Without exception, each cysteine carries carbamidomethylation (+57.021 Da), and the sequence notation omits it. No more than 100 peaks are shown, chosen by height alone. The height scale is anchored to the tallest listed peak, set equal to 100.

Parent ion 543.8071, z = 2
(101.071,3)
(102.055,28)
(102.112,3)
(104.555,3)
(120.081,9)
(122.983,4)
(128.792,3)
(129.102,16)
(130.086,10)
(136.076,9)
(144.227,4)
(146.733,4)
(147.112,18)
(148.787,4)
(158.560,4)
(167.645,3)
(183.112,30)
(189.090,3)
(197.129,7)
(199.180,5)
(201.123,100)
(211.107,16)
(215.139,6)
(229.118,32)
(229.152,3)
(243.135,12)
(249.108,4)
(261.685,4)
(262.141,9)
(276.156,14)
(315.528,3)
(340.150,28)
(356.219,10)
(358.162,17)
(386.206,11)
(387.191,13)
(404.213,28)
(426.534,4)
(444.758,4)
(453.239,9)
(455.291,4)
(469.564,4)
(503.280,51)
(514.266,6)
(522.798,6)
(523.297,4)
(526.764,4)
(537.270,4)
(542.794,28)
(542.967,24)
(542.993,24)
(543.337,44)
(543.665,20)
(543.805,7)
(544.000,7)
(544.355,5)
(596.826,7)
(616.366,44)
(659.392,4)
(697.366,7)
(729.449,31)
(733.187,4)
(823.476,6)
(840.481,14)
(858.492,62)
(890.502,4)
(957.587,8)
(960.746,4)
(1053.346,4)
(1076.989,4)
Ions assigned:
201.12 a2
858.49 y7
503.28 y4
616.37 y5
229.12 b2
729.45 y6
102.06 a1
404.21 y3
340.15 b3-H2O
147.11 y1
358.16 b3
129.10 y1-H2O
211.11 b2-H2O
276.16 y2
840.48 y7-H2O
387.19 y3-NH3
243.14 EL internal
386.21 y3-H2O
130.09 y1-NH3
356.22 y6-H2O^2
453.24 b4-H2O
543.81 precursor^2
215.14 EL-CO internal
101.07 imm Q
Call: EVELIVQEK
How sure: very high
PTMs: none
Theoretical neutral mass: 1085.5968 Da
Intensity explained: 62%
Backbone bonds with an ion: 7 of 8
Taxon: Homo sapiens
Residues whose order the peaks leave open: E1-V2

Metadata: Source organism: Homo sapiens. The proteins underwent trypsin digestion. The method of fragmentation was HCD.